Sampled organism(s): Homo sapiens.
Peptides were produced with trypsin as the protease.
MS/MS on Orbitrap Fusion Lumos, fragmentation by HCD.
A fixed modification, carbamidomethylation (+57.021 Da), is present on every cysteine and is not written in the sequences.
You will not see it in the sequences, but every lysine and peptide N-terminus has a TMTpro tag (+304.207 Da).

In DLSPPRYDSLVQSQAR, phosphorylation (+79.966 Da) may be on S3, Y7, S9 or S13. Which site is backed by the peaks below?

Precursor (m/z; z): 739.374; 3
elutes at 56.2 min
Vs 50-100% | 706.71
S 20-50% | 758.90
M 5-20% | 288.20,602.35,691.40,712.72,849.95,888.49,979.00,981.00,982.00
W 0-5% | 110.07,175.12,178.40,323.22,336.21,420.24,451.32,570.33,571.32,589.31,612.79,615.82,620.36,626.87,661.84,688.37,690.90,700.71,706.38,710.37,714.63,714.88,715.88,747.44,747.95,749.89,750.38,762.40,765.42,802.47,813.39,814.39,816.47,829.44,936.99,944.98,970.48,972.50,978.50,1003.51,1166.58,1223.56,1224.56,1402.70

The assignment to S3 agrees with y11^2 at 661.84, y13^2 at 758.90 and y10 at 1166.58, while the assignment to Y7 does not. The fragment evidence, y13^2 at 758.90, y8 at 888.49 and y10 at 1166.58, agrees with S3 but not with S9. Take y13^2 at 758.90, y8 at 888.49 and y10 at 1166.58: this evidence fits S3 and not S13. S3 bears the modification, and the peptide is DLS[Phospho]PPRYDSLVQSQAR.

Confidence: 99%
Assigned peaks: 175.12 -> y1; 420.24 -> b1; 589.31 -> y5; 602.35 -> b3-H3PO4; 615.82 -> b8-H3PO4^2; 661.84 -> y11^2; 688.37 -> y6; 706.71 -> p-H3PO4^3; 710.37 -> y12^2; 715.88 -> b10-H3PO4^2; 749.89 -> y13-H2O^2; 750.38 -> y13-NH3^2; 758.90 -> y13^2; 765.42 -> b11-H3PO4^2; 829.44 -> b12-H3PO4^2; 849.95 -> y15-H3PO4^2; 888.49 -> y8; 936.99 -> b14-H3PO4^2; 1003.51 -> y9; 1166.58 -> y10; 1402.70 -> y12-NH3